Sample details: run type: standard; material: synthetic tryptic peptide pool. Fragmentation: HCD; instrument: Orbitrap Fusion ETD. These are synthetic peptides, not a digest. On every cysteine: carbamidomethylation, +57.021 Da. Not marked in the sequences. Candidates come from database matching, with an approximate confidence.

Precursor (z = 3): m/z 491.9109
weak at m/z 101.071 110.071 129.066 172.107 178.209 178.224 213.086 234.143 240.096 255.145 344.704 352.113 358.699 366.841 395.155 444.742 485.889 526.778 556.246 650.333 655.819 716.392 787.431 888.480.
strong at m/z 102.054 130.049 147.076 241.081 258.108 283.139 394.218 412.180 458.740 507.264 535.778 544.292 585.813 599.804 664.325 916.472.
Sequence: RHLATHAEPGQEQ
Confidence: 99%
Mods: none
Molecular formula: C61H96N22O21
Peak identities: y1 +Q (147.076) | b6 (716.392) | b6²⁺ (358.699) | b7 +A (787.431) | b7²⁺ (394.218) | b8 +E (916.472) | b8²⁺ (458.740) | b9²⁺ +P (507.264) | b10²⁺ +G (535.778) | b11²⁺ +Q (599.804) | b12²⁺ +E (664.325) | y1-H2O (129.066) | y1-NH3 (130.049) | y2-H2O (258.108) | b12-NH3²⁺ (655.819) | a8 (888.480) | internal PGQ (283.139) | internal EPGQ (412.180) | imm Q (101.071) | imm E (102.054) | imm H (110.071)